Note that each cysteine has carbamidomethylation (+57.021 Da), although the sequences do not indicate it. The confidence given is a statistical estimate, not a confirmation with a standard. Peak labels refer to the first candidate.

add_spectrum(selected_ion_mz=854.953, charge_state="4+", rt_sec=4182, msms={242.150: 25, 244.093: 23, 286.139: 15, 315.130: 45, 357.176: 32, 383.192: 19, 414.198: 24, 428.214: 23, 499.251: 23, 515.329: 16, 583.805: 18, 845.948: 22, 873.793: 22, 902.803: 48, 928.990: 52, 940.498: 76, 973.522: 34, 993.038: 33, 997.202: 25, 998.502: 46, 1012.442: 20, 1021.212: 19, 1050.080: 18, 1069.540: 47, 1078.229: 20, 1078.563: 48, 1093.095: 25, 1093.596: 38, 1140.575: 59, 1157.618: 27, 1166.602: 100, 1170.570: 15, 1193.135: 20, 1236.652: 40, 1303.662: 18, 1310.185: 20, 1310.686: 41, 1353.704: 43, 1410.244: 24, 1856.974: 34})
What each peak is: y7 at 940.498, y8 at 1069.540, y9 at 1166.602, y9^2+ at 583.805, y10 at 1303.662, y15 at 1856.974, y15^2+ at 928.990, y18^2+ at 1093.095, y19^2+ at 1157.618, y20^2+ at 1193.135, y21^2+ at 1236.652, y22^2+ at 1310.185, y22^3+ at 873.793, y23^2+ at 1353.704, y23^3+ at 902.803, y24^2+ at 1410.244, y25^3+ at 973.522, y26^3+ at 997.202, y29^3+ at 1078.229, b3 at 242.150, b4 at 357.176, b5 at 428.214, b6 at 499.251, int(GDA) at 244.093, int(LGD) at 286.139, int(GDAA) at 315.130, y29^3+ isotope at 1078.563, y18^2+ isotope at 1093.596, y22^2+ isotope at 1310.686
Sequence: ALGDAAVLSFSAESIKPLITEHPELIFNFMR (0.99)
Modified residues: none
Bonds covered: 17 of 30
Organism: Cupriavidus necator
Measured neutral mass: 3415.783 Da

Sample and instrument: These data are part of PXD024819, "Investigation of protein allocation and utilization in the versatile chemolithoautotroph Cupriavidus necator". Sample species: Cupriavidus necator H16. The sample: strain: H16 (DSM 428); genome: GCA_000009285.2; material: whole cells; setting: chemostat steady state; medium: minimal medium, ammonium limitation (fructose carbon source); dilution rate: 0.20 per hour. Protein cleavage by trypsin. The instrument in this experiment was Q Exactive HF; ions were fragmented by HCD.